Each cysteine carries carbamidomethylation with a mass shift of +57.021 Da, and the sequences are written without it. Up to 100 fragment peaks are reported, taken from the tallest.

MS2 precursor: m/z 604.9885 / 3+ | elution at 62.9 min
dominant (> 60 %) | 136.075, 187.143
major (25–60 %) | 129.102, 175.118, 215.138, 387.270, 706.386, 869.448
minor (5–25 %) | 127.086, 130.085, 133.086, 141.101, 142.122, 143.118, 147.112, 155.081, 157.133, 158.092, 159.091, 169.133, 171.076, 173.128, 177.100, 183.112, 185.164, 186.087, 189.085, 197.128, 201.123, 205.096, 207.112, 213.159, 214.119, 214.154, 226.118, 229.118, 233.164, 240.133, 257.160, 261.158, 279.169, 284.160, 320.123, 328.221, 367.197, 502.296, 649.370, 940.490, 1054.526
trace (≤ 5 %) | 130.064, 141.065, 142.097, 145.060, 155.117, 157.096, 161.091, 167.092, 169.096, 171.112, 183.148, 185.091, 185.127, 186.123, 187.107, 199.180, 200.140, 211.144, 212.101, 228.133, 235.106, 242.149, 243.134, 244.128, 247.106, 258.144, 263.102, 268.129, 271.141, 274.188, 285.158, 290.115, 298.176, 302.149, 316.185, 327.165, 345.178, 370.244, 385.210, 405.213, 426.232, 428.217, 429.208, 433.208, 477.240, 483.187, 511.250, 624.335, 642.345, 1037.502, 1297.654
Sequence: TLTSLSGVNAYGFDLVR
Assignment confidence: 0.99
Modified residues: none
Chemical formula: C81H129N21O26
Intensity explained: 74%
Cleavages seen: 12 of 16
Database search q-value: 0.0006
Precursor neutral mass: 1811.944 Da
Fragment matches: 175.118 is y1, 274.188 is y2, 387.270 is y3, 502.296 is y4, 649.370 is y5, 706.386 is y6, 869.448 is y7, 940.490 is y8, 1054.526 is y9, 1297.654 is y12, 215.138 is b2, 316.185 is b3, 158.092 is y1-17, 257.160 is y2-17, 370.244 is y3-17, 1037.502 is y9-17, 197.128 is b2-18, 298.176 is b3-18, 385.210 is b4-18, 642.345 is b7-18, 187.143 is a2, 129.102 is int. GV-28, 145.060 is int. SG, 157.096 is int. GV, 161.091 is int. TS-28, 171.076 is int. TS-18, 173.128 is int. SL-28, 177.100 is int. GF-28, 183.112 is int. SL-18, 185.164 is int. LV-28, 186.087 is int. NA, 186.123 is int. VN-28, 189.085 is int. TS, 201.123 is int. SL, 205.096 is int. GF, 207.112 is int. AY-28, 213.159 is int. LV, 214.119 is int. VN, 226.118 is int. SGV-18, 229.118 is int. DL, 235.106 is int. AY, 240.133 is int. LSG-18, 244.128 is int. SGV, 258.144 is int. LSG, 263.102 is int. FD, 271.141 is int. GVN, 320.123 is int. GFD, 345.178 is int. SLSG, 433.208 is int. GFDL, 483.187 is int. YGFD, 136.075 is immonium Y

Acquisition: Digestion protease: trypsin. MS/MS fragmentation: HCD.